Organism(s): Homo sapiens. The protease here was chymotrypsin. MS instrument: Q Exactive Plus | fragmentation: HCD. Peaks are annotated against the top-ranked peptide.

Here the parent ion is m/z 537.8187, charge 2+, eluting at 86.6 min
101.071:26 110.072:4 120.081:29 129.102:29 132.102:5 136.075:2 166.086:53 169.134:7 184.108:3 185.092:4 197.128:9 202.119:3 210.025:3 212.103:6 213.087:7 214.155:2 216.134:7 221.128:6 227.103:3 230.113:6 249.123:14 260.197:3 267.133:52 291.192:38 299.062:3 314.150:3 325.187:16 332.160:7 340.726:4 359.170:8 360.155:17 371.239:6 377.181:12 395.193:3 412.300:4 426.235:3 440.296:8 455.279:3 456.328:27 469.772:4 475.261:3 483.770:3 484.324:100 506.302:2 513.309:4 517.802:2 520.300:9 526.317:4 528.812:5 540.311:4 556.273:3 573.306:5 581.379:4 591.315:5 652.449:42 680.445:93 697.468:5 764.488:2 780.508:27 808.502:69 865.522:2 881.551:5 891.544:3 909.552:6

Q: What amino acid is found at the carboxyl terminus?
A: F (phenylalanine).

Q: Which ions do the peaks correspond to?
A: {"166.086": "y1 +F", "267.133": "y2 +T", "395.193": "y3 +Q", "591.315": "y5 +PV", "371.239": "b3 +RIT", "484.324": "b4 +I", "581.379": "b5 +P", "291.192": "b5++", "680.445": "b6 +V", "340.726": "b6++", "808.502": "b7 +Q", "909.552": "b8 +T", "455.279": "b8++", "249.123": "y2-H2O", "377.181": "y3-H2O", "573.306": "y5-H2O", "891.544": "b8-H2O", "456.328": "a4", "652.449": "a6", "780.508": "a7", "881.551": "a8", "528.812": "prec-H2O++", "169.134": "int PV-CO", "197.128": "int PV", "202.119": "int QT-CO", "212.103": "int QT-H2O", "230.113": "int QT", "325.187": "int PVQ", "426.235": "int PVQT", "101.071": "imm(Q)", "120.081": "imm(F)"}

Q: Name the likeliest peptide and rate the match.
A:
1. RITIPVQTF: firm